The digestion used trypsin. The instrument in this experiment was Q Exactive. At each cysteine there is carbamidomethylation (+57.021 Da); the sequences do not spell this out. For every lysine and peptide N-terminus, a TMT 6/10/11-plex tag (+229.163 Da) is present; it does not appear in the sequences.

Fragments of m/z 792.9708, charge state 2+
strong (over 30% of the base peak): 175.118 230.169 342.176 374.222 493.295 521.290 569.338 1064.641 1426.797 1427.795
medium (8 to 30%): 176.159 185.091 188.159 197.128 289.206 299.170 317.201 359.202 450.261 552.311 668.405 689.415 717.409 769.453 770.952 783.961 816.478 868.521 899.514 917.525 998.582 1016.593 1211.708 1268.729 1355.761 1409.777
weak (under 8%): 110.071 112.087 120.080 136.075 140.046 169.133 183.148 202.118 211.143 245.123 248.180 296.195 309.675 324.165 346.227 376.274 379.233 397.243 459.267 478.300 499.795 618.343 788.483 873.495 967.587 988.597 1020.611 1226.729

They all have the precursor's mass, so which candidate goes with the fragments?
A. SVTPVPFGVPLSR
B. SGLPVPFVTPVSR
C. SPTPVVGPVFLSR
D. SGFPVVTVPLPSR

Best fit: D
Matched b and y ion counts: 3 for A, 5 for B, 3 for C and 19 for D.

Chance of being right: 99%
Annotated peaks: y10 (1064.64), b3 (521.29), a3 (493.30), whole tag (230.17), y3-NH3 (342.18), b2 (374.22), y5 (569.34), y1 (175.12), b5 (717.41), b6 (816.48), b7 (917.53), b8 (1016.59), b1 (317.20), precursor-H2O^2 (783.96), y12 (1268.73), y3 (359.20), b7-H2O (899.51), y8 (868.52), y7 (769.45), y5-NH3 (552.31), b8-H2O (998.58), a1 (289.21), a5 (689.42), internal PV (197.13), y11 (1211.71), y6 (668.41), internal PS (185.09), y9 (967.59), b10 (1226.73), Imm-F (120.08), y2-NH3 (245.12), internal PVV (296.20), internal PL (211.14), a2 (346.23), internal PL-CO (183.15), internal PV-CO (169.13), Imm-R-NH3 (112.09), internal PVVT (397.24), b4 (618.34), a8 (988.60), a6 (788.48)